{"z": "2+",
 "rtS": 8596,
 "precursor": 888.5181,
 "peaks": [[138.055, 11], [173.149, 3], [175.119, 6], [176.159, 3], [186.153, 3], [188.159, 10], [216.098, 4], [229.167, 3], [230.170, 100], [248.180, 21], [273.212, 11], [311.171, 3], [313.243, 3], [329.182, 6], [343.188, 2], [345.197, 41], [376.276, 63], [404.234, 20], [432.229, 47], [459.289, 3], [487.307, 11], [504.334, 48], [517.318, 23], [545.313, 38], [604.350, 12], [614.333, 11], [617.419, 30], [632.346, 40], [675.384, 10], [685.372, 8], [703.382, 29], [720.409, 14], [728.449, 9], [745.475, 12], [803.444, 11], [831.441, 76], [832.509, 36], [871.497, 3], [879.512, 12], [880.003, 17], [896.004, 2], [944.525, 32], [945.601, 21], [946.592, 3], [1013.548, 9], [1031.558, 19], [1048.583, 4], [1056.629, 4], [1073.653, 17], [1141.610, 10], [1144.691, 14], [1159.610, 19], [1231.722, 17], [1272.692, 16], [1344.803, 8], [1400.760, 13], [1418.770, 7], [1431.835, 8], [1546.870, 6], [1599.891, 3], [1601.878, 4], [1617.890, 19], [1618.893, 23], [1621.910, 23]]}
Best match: [TMT6plex]-DSLSAQLSQLQK[TMT6plex] (prob. 0.99)
Chemical formula: C71[13C]8H136N18[15N]2O25 | Calculated mass: 1775.0195 Da | Precursor mass error: +1.2 ppm | Share of listed intensity explained: 83% | Bonds covered: 11 of 11 | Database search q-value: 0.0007 | Protein match: Prelamin-A/C (LMNA, P02545) | Location: 300-311 | Termini: one end was not made by the enzyme | Residues whose order the peaks leave open: none
Fragment matches: 230.17 = whole tag | 831.44 = b6 | 376.28 = y1 | 504.33 = y2 | 432.23 = b2 | 345.20 = b1 | 632.35 = b4 | 545.31 = b3 | 832.51 = y5 | 944.53 = b7 | 617.42 = y3 | 703.38 = b5 | 517.32 = a3 | 945.60 = y6 | 404.23 = a2 | 1031.56 = b8 | 1159.61 = b9 | 1073.65 = y7 | 1231.72 = y9 | 880.00 = p-NH3++ | 1272.69 = b10 | 1144.69 = y8 | 1400.76 = b11 | 879.51 = p-H2O++ | 745.48 = y4 | 604.35 = a4 | 614.33 = b4-H2O | 487.31 = y2-NH3 | 803.44 = a6 | 675.38 = a5 | 1141.61 = b9-H2O | 728.45 = y4-NH3 | 1013.55 = b8-H2O | 685.37 = b5-H2O | 1344.80 = y10 | 1431.84 = y11 | 329.18 = QLS internal | 216.10 = SQ internal | 1056.63 = y7-NH3 | 311.17 = QLS-H2O internal

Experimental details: Sample species: Homo sapiens. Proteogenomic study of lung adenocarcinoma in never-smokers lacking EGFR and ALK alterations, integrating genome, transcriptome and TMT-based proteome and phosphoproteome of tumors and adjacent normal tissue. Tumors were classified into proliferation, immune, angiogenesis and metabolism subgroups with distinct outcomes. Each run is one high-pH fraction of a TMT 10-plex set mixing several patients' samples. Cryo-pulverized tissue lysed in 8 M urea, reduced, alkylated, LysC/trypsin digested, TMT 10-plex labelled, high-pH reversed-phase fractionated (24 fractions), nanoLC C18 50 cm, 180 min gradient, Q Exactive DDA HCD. enzyme=trypsin. Data were collected with HCD fragmentation on Q Exactive.